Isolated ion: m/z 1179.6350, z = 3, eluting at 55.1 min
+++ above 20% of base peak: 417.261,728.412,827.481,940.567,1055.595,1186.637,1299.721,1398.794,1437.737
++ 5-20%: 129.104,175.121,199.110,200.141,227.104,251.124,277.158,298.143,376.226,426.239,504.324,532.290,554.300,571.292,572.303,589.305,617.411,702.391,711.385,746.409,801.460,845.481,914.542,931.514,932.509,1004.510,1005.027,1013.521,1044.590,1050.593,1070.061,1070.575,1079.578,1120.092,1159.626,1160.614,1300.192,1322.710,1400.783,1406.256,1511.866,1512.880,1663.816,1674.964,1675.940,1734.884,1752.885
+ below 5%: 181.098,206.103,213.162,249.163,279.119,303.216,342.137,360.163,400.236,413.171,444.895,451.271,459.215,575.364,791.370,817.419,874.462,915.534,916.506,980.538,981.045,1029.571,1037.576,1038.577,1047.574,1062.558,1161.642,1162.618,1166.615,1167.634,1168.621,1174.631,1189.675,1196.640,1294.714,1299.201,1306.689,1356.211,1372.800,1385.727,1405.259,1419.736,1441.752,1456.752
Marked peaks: y1 175.121, PT-18 internal 181.098, PT internal 199.110, AK internal 200.141, IV internal 213.162, PE internal 227.104, YI-28 internal 249.163, a2 251.124, YI internal 277.158, b2 279.119, PEA internal 298.143, y2 303.216, LMD internal 360.163, YIV internal 376.226, y3-17 400.236, DPEA internal 413.171, y3 417.261, PEAK internal 426.239, b4-18 459.215, KYIV internal 504.324, y4 532.290, PVDNK internal 554.300, b5-18 572.303, PEAKY internal 589.305, PEAKYI internal 702.391, y6-17 711.385, y6 728.412, b6 746.409, y7 827.481, b7 845.481, b8 932.509, y8 940.567, b18-18(2+) 1004.510, b18(2+) 1013.521, y9-18 1037.576, y9-17 1038.577, y18(2+) 1050.593, y9 1055.595, b9-17 1062.558, b19(2+) 1070.061, b9 1079.578, b10 1166.615, b21-17(2+) 1167.634, y10-18 1168.621, y10 1186.637, a12 1294.714, y11 1299.721, b12 1322.710, y12 1398.794, b25(2+) 1405.259, b13-18 1419.736, b13 1437.737, y13 1511.866, y13 isotope 1512.880, b15 1663.816, b16 1734.884
Call: MFPTIRVSFSGVDPEAKYIVLMDIVPVDNKR 99%
Modifications: none
Matched intensity: 76%
Cleavages seen: 22 of 30
From protein: T-box transcription factor TBX20 (TBX20, Q9UMR3)

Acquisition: The sample analysed here came from Homo sapiens. The proteins were cleaved with trypsin. Acquired with HCD fragmentation.